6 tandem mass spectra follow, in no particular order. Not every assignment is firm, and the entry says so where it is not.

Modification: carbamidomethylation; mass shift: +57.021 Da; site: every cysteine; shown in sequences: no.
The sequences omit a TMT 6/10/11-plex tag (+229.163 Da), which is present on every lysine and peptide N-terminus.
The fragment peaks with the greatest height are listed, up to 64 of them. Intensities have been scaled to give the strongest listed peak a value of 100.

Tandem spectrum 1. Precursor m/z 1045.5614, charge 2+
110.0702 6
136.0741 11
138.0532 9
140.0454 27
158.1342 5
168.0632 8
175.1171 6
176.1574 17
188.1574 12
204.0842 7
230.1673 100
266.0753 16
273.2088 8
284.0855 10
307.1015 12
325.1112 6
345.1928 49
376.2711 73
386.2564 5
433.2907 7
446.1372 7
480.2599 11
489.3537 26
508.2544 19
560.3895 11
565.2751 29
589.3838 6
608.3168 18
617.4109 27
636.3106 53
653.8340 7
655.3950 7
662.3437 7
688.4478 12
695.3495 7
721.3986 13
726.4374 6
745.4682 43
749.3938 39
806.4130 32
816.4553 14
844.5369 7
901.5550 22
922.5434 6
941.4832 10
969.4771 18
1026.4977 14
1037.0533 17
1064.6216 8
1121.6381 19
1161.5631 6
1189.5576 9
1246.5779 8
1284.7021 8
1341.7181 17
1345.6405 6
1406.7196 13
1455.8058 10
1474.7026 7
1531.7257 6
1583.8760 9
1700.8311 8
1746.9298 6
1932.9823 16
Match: N[Deamidated]YGALGYGYGVGAGALK, very strong
Precursor mass error: -8.0 ppm; Bond coverage: 16 of 16; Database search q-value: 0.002; Order taken from the database: none
Identified fragments:
376.2711 y1
489.3537 y2
560.3895 y3
617.4109 y4
688.4478 y5
745.4682 y6
844.5369 y7
901.5550 y8
1064.6216 y9
1121.6381 y10
1284.7021 y11
1341.7181 y12
345.1928 b1
508.2544 b2
565.2751 b3
636.3106 b4
749.3938 b5
806.4130 b6
969.4771 b7
1026.4977 b8
1189.5576 b9
1246.5779 b10
1345.6405 b11
480.2599 a2
608.3168 a4
721.3986 a5
941.4832 a7
1161.5631 a9
1037.0533 precursor-17^2
136.0741 imm. Y
230.1673 tag ion

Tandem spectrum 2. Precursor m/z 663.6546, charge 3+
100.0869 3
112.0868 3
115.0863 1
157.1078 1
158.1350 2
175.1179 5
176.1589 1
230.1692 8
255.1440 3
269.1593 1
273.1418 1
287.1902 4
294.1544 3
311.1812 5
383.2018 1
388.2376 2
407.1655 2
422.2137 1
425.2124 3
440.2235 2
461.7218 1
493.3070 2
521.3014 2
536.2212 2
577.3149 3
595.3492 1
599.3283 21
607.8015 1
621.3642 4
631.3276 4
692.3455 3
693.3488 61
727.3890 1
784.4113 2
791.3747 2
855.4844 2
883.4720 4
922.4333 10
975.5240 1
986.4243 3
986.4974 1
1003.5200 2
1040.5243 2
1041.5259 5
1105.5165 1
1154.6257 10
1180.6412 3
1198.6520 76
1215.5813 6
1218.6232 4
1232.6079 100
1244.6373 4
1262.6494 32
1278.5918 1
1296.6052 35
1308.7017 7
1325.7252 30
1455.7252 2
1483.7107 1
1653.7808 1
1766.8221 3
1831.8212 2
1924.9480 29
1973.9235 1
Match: GPHGDPGRP[Oxidation]GGP[Oxidation]GM[Oxidation]P[Oxidation]GPR, very weak
Identified fragments:
175.1179 y1
986.4243 y10
1296.6052 y13
287.1902 b1
521.3014 b3
693.3488 b5
1003.5200 b8
157.1078 y1-18
255.1440 y2-17
311.1812 y3-18
425.2124 y4-17
922.4333 y10-64
1232.6079 y13-64
986.4974 b8-17
1483.7107 b14-64
1653.7808 b16-64
493.3070 a3
975.5240 a8
407.1655 internal PHGD
112.0868 imm. R-17
230.1692 tag ion

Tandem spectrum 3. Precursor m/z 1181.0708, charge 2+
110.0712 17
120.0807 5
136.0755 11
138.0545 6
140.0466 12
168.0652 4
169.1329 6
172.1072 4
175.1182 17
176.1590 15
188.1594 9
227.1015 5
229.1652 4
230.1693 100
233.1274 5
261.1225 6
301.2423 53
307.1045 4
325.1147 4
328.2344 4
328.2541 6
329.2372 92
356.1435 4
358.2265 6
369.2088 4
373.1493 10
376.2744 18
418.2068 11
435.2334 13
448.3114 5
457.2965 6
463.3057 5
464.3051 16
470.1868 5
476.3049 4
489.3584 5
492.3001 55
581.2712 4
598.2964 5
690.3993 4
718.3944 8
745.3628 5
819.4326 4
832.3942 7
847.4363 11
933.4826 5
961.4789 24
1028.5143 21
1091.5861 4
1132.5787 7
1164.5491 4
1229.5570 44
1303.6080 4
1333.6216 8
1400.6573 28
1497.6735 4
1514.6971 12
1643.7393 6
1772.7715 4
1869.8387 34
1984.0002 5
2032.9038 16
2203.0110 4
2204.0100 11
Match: VYPEENPGW[Dioxidation]PVSFYPYR, strong
Precursor mass error: -1.9 ppm; Bond coverage: 13 of 16; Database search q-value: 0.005; Order taken from the database: G8-W9, P10-V11, P15-Y16
Identified fragments:
175.1182 y1
435.2334 y3
598.2964 y4
745.3628 y5
832.3942 y6
1028.5143 y8
1303.6080 y10
1400.6573 y11
1514.6971 y12
1643.7393 y13
1772.7715 y14
1869.8387 y15
2032.9038 y16
329.2372 b1
492.3001 b2
718.3944 b4
847.4363 b5
961.4789 b6
1333.6216 b9
418.2068 y3-17
581.2712 y4-17
1229.5570 y9-17
1497.6735 y12-17
301.2423 a1
464.3051 a2
690.3993 a4
933.4826 a6
227.1015 internal PE
233.1274 internal YP-28
261.1225 internal YP
356.1435 internal PEE
373.1493 internal PGW[Dioxidation]
470.1868 internal PEEN
120.0807 imm. F
136.0755 imm. Y
230.1693 tag ion

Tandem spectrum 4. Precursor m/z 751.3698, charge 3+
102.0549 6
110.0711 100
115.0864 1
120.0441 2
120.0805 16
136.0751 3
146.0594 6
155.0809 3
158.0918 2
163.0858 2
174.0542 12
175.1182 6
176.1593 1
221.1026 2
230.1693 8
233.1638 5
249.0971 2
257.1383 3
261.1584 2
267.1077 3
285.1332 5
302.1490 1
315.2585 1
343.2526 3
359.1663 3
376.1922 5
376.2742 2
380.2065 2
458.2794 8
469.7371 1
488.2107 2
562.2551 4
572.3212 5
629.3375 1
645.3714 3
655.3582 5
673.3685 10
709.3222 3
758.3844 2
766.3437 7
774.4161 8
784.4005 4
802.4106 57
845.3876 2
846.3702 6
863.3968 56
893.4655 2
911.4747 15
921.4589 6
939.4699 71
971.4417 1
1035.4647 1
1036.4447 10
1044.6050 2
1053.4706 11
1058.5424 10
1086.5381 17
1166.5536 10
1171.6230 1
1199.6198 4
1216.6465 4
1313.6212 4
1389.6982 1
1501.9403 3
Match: LDNTEHFLW[Trp->Kynurenin]PGFGENSR, strong
Precursor mass error: +0.7 ppm; Bond coverage: 14 of 16; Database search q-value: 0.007; Order taken from the database: G13-E14, N15-S16
Identified fragments:
175.1182 y1
376.1922 y3
562.2551 y5
709.3222 y6
766.3437 y7
863.3968 y8
1053.4706 y9
1166.5536 y10
1313.6212 y11
343.2526 b1
458.2794 b2
572.3212 b3
673.3685 b4
802.4106 b5
939.4699 b6
1086.5381 b7
1199.6198 b8
1389.6982 b9
158.0918 y1-17
359.1663 y3-17
488.2107 y4-17
845.3876 y8-18
846.3702 y8-17
1035.4647 y9-18
1036.4447 y9-17
655.3582 b4-18
784.4005 b5-18
921.4589 b6-18
315.2585 a1
645.3714 a4
774.4161 a5
911.4747 a6
1058.5424 a7
1171.6230 a8
155.0809 internal PG
233.1638 internal FL-28
249.0971 internal EH-18
257.1383 internal HF-28
261.1584 internal FL
267.1077 internal EH
285.1332 internal HF
302.1490 internal PGF
102.0549 imm. E
110.0711 imm. H
120.0805 imm. F
230.1693 tag ion

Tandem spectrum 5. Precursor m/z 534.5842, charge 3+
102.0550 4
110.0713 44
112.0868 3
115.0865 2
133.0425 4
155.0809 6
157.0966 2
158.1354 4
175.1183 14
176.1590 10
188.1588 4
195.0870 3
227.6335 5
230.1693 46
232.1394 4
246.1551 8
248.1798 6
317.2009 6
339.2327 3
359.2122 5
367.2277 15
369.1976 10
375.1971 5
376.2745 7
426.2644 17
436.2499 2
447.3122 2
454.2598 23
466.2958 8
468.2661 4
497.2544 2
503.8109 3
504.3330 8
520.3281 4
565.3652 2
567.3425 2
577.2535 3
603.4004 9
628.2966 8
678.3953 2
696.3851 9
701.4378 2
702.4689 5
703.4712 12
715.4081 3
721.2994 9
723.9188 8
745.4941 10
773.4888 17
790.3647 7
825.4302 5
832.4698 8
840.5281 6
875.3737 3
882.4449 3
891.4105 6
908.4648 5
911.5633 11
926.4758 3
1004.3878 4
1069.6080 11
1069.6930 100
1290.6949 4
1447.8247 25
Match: ECSDPGVCVHGR, strong
Precursor mass error: +1.2 ppm; Bond coverage: 8 of 11; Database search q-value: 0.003; Cleavage: one end was not made by the enzyme; Order taken from the database: C2-D4, P5-G6
Identified fragments:
175.1183 y1
232.1394 y2
369.1976 y3
468.2661 y4
628.2966 y5
359.2122 b1
721.2994 b4
875.3737 b6
102.0550 imm. E
110.0713 imm. H
112.0868 imm. R-17
133.0425 imm. C(cam)
230.1693 tag ion

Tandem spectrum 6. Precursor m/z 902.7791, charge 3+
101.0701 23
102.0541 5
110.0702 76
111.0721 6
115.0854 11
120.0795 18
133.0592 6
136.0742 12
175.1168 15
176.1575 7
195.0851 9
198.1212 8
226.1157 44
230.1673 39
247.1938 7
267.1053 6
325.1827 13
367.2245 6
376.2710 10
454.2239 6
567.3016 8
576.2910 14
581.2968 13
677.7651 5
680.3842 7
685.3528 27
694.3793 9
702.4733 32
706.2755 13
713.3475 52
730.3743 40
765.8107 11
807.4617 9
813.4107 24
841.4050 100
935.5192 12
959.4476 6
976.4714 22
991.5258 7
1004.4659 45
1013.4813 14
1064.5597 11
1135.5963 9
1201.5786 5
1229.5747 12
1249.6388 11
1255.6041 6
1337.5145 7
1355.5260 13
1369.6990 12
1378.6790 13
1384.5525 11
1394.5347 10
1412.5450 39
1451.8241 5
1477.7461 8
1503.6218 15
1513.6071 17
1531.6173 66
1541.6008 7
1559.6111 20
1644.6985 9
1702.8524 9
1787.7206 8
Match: W[Dioxidation]AGHQYPQVENAEQLLSTAFR, strong
Precursor mass error: -9.1 ppm; Bond coverage: 14 of 20; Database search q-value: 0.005; Order taken from the database: W1-G3, P7-Q8, S17-F20
Identified fragments:
175.1168 y1
581.2968 y5
694.3793 y6
807.4617 y7
935.5192 y8
1064.5597 y9
1135.5963 y10
1249.6388 y11
1378.6790 y12
1477.7461 y13
1702.8524 y15
576.2910 b3
713.3475 b4
841.4050 b5
1004.4659 b6
1229.5747 b8
730.3743 y13-18^2
685.3528 a4
813.4107 a5
976.4714 a6
1201.5786 a8
195.0851 internal GH
198.1212 internal PQ-28
226.1157 internal PQ
325.1827 internal PQV
454.2239 internal PQVE
101.0701 imm. Q
102.0541 imm. E
110.0702 imm. H
120.0795 imm. F
136.0742 imm. Y
230.1673 tag ion
111.0721 imm. H 13C

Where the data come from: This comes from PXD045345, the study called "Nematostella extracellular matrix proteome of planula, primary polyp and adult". Taxon: Nematostella vectensis. Digestion enzyme: trypsin. Instrument: Q Exactive.